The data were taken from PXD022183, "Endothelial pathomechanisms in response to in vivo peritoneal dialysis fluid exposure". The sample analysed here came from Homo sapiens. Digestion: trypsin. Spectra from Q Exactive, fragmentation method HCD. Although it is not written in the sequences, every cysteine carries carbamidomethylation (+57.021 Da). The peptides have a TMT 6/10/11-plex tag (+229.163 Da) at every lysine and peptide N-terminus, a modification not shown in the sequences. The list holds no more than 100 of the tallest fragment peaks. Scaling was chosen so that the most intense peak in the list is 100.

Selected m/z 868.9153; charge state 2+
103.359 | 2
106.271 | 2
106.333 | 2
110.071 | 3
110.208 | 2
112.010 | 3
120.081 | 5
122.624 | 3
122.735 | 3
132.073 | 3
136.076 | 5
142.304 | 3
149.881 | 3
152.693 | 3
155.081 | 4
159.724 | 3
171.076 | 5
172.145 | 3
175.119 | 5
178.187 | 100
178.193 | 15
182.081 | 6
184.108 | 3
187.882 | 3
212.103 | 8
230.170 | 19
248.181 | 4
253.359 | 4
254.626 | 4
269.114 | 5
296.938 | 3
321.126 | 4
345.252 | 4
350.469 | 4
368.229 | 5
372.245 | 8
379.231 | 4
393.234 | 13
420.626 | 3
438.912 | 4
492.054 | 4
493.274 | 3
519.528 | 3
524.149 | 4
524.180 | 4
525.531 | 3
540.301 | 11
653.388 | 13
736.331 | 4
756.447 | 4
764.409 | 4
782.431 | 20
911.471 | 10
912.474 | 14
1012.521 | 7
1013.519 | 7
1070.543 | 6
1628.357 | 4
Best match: YFLEETGPNSTSY
Probability correct: 99%
Mods: only the fixed ones
Chemical formula: C76[13C]4H114N15[15N]O27
Monoisotopic mass: 1735.8144 Da
Precursor error: +1.0 ppm
Matched intensity: 30%
Bond coverage: 8 of 12
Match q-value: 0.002
Protein match: Malonyl-CoA decarboxylase, mitochondrial (MLYCD, O95822)
Observed mass: 1735.816 Da
Peptide ends: one end was not made by the enzyme
Fragment matches:
- 782.43: b4
- 230.17: tag ion
- 653.39: b3
- 393.23: b1
- 540.30: b2
- 911.47: b5
- 1013.52: b6 13C
- 1012.52: b6
- 182.08: y1
- 269.11: y2
- 136.08: Y immonium
- 120.08: F immonium